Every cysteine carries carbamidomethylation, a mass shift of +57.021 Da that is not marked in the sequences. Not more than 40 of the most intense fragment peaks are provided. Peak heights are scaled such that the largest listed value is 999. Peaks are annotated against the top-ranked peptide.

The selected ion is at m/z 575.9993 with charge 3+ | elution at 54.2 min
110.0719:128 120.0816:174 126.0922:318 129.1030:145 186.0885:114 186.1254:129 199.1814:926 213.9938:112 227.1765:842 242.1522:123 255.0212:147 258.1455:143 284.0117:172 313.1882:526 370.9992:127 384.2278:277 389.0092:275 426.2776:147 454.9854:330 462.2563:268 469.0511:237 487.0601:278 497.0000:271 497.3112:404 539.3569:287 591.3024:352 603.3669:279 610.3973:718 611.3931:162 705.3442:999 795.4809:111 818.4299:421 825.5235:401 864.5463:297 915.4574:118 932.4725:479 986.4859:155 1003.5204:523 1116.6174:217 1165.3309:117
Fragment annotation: y4 (462.2563); y5 +E (591.3024); y6 +N (705.3442); y7 +L (818.4299); y8 +N (932.4725); b2 +IL (227.1765); b5 +AAK(ac) (539.3569); b6 +A (610.3973); y1-H2O (129.1030); y2-H2O (258.1455); y9-NH3 (986.4859); a2 (199.1814); int(AN) (186.0885); int(AK(ac)) (242.1522); int(AAK(ac)) (313.1882); int(AAK(ac)A) (384.2278); imm(K(ac)-NH3) (126.0922)
Top hit: ILAAK(ac)ALANLNESVEK
ID confidence: fair, 80%
Alternatives: (ac)-ILAAKALANLNESVEK - speculative, 15%
Same sequence; the site is what is uncertain.
Taxon: Homo sapiens

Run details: Material from Homo sapiens was analysed. The protease here was trypsin. The technique used to fragment the peptides was HCD.